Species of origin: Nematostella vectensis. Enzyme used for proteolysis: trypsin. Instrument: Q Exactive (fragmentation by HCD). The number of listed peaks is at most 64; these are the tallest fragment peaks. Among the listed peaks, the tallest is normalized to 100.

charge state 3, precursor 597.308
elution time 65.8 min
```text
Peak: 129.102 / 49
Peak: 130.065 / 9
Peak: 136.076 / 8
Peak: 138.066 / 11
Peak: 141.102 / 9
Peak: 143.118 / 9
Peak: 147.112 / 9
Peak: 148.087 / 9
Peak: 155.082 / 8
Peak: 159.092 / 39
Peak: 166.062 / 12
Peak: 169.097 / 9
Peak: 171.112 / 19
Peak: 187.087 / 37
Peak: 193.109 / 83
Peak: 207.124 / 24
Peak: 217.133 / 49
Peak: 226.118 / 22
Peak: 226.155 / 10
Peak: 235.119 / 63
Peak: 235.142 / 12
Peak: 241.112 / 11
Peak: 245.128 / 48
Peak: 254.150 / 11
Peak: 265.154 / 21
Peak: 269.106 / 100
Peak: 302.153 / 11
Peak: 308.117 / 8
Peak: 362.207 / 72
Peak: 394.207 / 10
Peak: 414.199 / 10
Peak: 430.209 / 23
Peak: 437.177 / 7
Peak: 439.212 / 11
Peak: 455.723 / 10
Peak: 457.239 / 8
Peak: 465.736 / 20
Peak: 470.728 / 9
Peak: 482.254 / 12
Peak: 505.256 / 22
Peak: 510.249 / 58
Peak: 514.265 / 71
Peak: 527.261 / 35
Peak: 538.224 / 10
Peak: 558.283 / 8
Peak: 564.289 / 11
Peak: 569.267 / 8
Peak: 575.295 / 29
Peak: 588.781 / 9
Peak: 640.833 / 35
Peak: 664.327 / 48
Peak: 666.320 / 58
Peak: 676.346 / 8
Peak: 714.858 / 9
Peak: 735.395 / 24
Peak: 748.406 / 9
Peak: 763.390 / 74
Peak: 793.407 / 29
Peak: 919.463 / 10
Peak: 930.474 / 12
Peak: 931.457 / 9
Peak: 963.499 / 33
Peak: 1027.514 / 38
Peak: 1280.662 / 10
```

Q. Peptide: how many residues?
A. 17 amino acid residues.

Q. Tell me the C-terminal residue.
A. Valine (V).

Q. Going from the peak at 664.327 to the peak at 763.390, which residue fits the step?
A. Measured gap 99.063 versus residue mass 99.068: a match to valine (V).

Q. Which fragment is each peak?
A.
141.102: int. AP-CO
143.118: int. GL-CO
155.082: int. PG
169.097: int. AP
171.112: int. GL
207.124: int. PH-CO
217.133: int. PF-CO
226.118: int. APG
226.155: int. KP
235.119: int. PH
241.112: a(2)
245.128: int. PF
254.150: int. PGV
265.154: y(2)
269.106: b(2)
302.153: int. MGL
308.117: b(3)-H2O
362.207: y(3)
437.177: int. PHSD
439.212: b(4)
465.736: y(8)^2
482.254: a(5)
505.256: y(9)-H2O^2
510.249: b(5)
514.265: y(9)^2
538.224: int. PHSDT
575.295: int. PGVPHS
640.833: y(12)^2
664.327: b(7)
666.320: int. PHSDTK
714.858: b(14)^2
735.395: a(8)
763.390: b(8)
793.407: y(7)
930.474: y(8)
1027.514: y(9)
1280.662: y(12)

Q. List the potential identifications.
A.
1) HMGLAPGVPHSDTKPFV - 99%

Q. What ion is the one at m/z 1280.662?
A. Ion: y(12). m/z: 1280.662. Corresponds to the last 12 residues (PGVPHSDTKPFV), charge 1+.

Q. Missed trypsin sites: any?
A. None.